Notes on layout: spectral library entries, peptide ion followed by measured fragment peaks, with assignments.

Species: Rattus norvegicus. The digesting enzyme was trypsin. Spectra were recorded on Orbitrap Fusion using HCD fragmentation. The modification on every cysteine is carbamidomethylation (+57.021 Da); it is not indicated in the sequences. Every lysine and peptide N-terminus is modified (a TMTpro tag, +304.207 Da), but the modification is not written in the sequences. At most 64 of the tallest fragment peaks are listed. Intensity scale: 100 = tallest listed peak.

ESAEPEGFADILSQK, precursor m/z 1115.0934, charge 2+
    120.081 [8] Imm-F
    136.076 [10]
    173.498 [93]
    173.503 [23]
    175.119 [35]
    227.103 [9]
    230.170 [54]
    232.177 [22]
    250.733 [9]
    285.156 [11]
    305.214 [71] intact tag
    351.129 [8]
    355.161 [11]
    376.288 [13]
    388.288 [18]
    390.304 [14]
    401.268 [10]
    404.284 [30]
    405.210 [10]
    406.262 [13] a1
    418.298 [18]
    418.914 [9]
    433.273 [10]
    434.257 [42] b1
    451.320 [95] y1
    518.766 [9]
    521.289 [26] b2
    532.341 [24]
    564.332 [10] a3
    568.533 [9]
    579.378 [22] y2
    592.326 [34] b3
    594.304 [9]
    597.314 [11]
    614.206 [8]
    617.258 [14] internal PEGFAD
    629.823 [16]
    661.385 [14]
    666.411 [54] y3
    693.375 [26] a4
    702.342 [63]
    721.368 [100] b4
    729.274 [9]
    753.336 [8]
    779.494 [22] y4
    806.346 [9]
    833.446 [16]
    892.578 [24] y5
    947.461 [12] b6
    948.409 [20]
    1048.551 [9]
    1052.521 [8]
    1083.526 [17]
    1129.575 [12]
    1151.552 [9] b8
    1164.068 [9]
    1177.524 [12]
    1182.595 [10]
    1206.605 [9]
    1337.616 [23] b10
    1350.909 [9]
    1508.824 [13] y11
    1592.666 [8]
    1803.873 [8]
ID confidence: 0.99

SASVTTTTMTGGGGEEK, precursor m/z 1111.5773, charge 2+
    173.501 [47]
    230.170 [47]
    232.177 [9]
    233.180 [24]
    305.214 [43] intact tag
    364.251 [12] a1
    369.177 [5]
    388.288 [18]
    391.243 [7]
    392.247 [60] b1
    433.273 [6]
    435.288 [13] a2
    451.320 [98] y1
    463.284 [40] b2
    502.833 [5]
    522.320 [15] a3
    532.306 [16] b3-H2O
    548.300 [8]
    550.315 [100] b3
    562.352 [8] y2-H2O
    564.350 [21]
    580.362 [29] y2
    603.376 [7]
    621.389 [33] a4
    631.373 [23] b4-H2O
    649.384 [76] b4
    706.405 [7]
    709.405 [12] y3
    732.419 [10] b5-H2O
    750.431 [63] b5
    766.426 [19] y4
    789.442 [7]
    807.451 [10]
    823.448 [19] y5
    833.468 [20] b6-H2O
    851.479 [30] b6
    856.199 [5]
    862.456 [5] y6-H2O
    880.468 [26] y6
    890.482 [6]
    916.503 [7]
    934.514 [13] b7-H2O
    937.490 [57] y7
    950.970 [5]
    952.527 [18] b7
    959.471 [6]
    991.538 [6]
    1009.545 [8]
    1035.564 [31] b8-H2O
    1038.537 [50] y8
    1053.573 [16] b8
    1094.615 [8]
    1102.571 [17] prec-H2O^2
    1166.601 [12] b9-H2O
    1169.578 [21] y9
    1184.615 [13] b9
    1252.613 [7] y10-H2O
    1266.693 [5]
    1270.624 [24] y10
    1285.663 [15] b10
    1371.673 [22] y11
    1399.703 [7] b12
    1472.723 [17] y12
    1573.772 [20] y13
ID confidence: 0.99